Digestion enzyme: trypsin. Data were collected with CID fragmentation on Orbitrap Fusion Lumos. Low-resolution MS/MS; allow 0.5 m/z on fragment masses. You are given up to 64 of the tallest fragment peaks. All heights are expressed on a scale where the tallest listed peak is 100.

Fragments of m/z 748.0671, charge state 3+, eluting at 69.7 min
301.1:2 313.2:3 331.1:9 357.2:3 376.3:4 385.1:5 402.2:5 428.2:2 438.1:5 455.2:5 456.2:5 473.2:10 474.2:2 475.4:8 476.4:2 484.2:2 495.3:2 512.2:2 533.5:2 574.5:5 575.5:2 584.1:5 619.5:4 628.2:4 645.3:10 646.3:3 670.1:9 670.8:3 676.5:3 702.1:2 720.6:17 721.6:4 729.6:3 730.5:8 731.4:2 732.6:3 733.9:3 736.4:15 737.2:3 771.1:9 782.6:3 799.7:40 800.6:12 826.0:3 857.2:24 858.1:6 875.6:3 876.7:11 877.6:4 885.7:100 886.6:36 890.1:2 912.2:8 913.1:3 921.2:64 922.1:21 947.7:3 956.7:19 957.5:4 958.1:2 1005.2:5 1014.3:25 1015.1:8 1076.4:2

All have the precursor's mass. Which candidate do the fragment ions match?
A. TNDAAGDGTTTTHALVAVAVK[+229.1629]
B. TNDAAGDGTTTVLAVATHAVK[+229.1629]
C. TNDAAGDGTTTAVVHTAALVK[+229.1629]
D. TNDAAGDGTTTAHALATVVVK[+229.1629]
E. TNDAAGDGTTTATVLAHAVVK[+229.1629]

Answer: E, TNDAAGDGTTTATVLAHAVVK[+229.1629]. Match counts for b and y ions: 18 for A, 19 for B, 21 for C, 21 for D and 24 for E.

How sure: confident, 99%
Peak assignments: b3-H2O at 313.2, b3 at 331.1, y1 at 376.3, b4 at 402.2, b5-H2O at 455.2, b5 at 473.2, b5 13C at 474.2, y2 at 475.4, y2 13C at 476.4, b6-H2O at 512.2, y3 at 574.5, y3 13C at 575.5, y10++ at 619.5, b7 or y4 at 645.3, y11++ at 670.1, b8 at 702.1, y12++ at 720.6, y13++ at 771.1, y5 at 782.6, y14++ or b17++ at 799.7, y15++ at 857.2, y16-H2O++ at 876.7, y16++ at 885.7, y17-H2O++ at 912.2, y17++ at 921.2, y18++ at 956.7, y19++ at 1014.3, b12 at 1076.4